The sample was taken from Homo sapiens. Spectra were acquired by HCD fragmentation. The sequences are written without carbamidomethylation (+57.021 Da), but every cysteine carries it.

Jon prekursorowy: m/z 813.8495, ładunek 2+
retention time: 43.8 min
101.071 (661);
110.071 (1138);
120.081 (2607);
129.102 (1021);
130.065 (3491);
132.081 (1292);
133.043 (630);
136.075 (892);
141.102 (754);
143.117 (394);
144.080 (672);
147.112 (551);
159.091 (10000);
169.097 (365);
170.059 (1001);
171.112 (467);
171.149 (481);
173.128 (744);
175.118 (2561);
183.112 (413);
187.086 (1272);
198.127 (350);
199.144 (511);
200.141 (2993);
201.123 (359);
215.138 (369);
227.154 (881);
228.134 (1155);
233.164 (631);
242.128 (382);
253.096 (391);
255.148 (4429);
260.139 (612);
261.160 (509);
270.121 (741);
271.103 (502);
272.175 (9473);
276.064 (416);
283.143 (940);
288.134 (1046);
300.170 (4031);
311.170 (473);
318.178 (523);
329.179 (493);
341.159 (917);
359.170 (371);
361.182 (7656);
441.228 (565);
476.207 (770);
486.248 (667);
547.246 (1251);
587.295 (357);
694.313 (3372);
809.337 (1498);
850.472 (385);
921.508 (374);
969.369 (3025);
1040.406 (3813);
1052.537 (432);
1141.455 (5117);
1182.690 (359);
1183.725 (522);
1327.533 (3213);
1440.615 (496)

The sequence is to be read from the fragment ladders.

Precursor m/z 813.8495 at 2+ works out to 1625.684 Da neutral mass.

From the C-terminus, the y series, with water plus one proton (19.018) as its origin:
y1 175.118: +156.100 = R
y? 361.182: +186.064 = a gap consistent with W, or A + D, or E + G
y? 476.207: +115.025 = D
y? 547.246: +71.039 = A
y? 694.313: +147.067 = F
y? 809.337: +115.024 = D
y? 969.369: +160.032 = C(+57.02)
y? 1040.406: +71.037 = A
y? 1141.455: +101.049 = T
y? 1327.533: +186.078 = W
y? 1440.615: +113.082 = L/I
The gap from the last y ion to the whole peptide (MH+) is 186.08, which corresponds to W

b fragments, read from the N-terminus, starting with one proton (1.007):
b2 300.170: +299.163 = a gap consistent with L/I + W
b3 486.248: +186.078 = W
b4 587.295: +101.047 = T

Combined: WLWTACDFAD{186.064}R. These steps give only the mass of each gap. Read L as L or I.

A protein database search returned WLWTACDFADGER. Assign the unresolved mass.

The gap of 186.064 is GE, calculated 186.064.
The peptide's calculated mass is 1625.693 Da.

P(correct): 0.99
Annotation: 120.081: immonium F, 133.043: immonium C(cam), 159.091: immonium W, 175.118: y_1, 260.139: internal-WT-CO, 270.121: internal-WT-H2O, 272.175: a_2, 276.064: internal-CD, 288.134: internal-WT, 300.170: b_2, 341.159: internal-WTA-H2O, 359.170: internal-WTA, 361.182: y_3, 476.207: y_4, 486.248: b_3, 547.246: y_5, 587.295: b_4, 694.313: y_6, 809.337: y_7, 969.369: y_8, 1040.406: y_9, 1141.455: y_10, 1327.533: y_11, 1440.615: y_12